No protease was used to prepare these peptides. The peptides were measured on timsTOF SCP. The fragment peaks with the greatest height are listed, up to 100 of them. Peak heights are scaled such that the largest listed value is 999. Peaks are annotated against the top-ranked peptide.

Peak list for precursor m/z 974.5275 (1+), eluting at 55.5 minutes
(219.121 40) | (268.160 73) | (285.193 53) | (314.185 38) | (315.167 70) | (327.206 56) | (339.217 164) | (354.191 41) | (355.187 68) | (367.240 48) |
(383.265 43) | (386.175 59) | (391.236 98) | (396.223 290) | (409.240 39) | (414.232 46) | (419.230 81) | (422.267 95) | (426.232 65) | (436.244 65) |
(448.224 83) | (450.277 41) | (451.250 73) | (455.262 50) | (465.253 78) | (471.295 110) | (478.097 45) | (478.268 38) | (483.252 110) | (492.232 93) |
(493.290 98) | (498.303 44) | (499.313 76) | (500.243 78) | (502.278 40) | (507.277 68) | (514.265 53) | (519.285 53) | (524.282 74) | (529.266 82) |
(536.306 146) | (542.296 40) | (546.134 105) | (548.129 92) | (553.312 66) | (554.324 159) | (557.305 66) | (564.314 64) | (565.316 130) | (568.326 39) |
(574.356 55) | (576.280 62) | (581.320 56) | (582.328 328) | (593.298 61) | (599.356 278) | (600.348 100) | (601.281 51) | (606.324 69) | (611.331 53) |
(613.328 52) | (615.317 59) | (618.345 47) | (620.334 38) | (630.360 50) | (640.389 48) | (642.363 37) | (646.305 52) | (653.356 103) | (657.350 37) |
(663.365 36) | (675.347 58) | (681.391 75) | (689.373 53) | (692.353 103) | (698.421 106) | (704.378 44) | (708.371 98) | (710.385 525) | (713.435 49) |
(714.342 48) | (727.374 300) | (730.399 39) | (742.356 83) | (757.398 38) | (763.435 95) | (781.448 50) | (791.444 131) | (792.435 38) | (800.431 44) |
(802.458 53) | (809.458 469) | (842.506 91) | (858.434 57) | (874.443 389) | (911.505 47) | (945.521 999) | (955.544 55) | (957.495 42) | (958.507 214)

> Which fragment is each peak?
268.160 [b3], 315.167 [int QSV], 327.206 [int VQV], 396.223 [b4], 414.232 [int SVQV], 426.232 [int PLQS], 455.262 [a5], 465.253 [b5-H2O], 483.252 [b5], 554.324 [a6], 564.314 [b6-H2O], 565.316 [b6-NH3], 582.328 [b6], 653.356 [int PLQSVQ], 689.373 [y6-H2O], 692.353 [b7-H2O], 710.385 [b7], 781.448 [a8], 791.444 [b8-H2O], 792.435 [b8-NH3], 802.458 [y7-H2O], 809.458 [b8], 957.495 [parent-NH3]

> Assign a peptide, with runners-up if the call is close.
GPLQSVQVF [99%]

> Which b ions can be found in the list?
b3, b4, b5, b6, b7 and b8.

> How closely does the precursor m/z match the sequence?
Error -3.1 ppm vs. calculated m/z 974.5306.

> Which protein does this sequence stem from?
Small ribosomal subunit protein uS9 (RPS16, P62249), residues 5 to 13.